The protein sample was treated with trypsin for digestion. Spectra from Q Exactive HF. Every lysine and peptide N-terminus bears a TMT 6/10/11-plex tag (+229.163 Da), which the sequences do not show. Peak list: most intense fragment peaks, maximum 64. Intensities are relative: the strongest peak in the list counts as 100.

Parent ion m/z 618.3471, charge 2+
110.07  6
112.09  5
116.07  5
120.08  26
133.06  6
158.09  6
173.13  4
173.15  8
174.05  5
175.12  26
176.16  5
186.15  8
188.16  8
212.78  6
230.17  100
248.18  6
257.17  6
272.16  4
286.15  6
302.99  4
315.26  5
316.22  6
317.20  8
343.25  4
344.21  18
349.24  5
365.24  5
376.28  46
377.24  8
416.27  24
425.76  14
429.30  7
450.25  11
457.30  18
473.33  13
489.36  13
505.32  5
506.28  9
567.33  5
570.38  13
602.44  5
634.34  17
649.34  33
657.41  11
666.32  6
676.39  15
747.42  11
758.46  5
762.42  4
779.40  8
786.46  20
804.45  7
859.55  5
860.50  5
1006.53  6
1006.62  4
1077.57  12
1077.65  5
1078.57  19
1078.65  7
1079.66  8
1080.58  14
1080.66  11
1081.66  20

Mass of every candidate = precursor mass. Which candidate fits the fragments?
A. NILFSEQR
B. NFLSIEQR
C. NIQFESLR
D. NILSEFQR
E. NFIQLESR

Answer: D

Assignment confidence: 99%
What each peak is: 175.12 -> y1; 450.25 -> y3; 666.32 -> y5; 779.40 -> y6; 344.21 -> b1; 457.30 -> b2; 570.38 -> b3; 657.41 -> b4; 786.46 -> b5; 158.09 -> y1-17; 286.15 -> y2-17; 316.22 -> a1; 429.30 -> a2; 758.46 -> a5; 112.09 -> R-17 immonium; 120.08 -> F immonium; 230.17 -> cleaved tag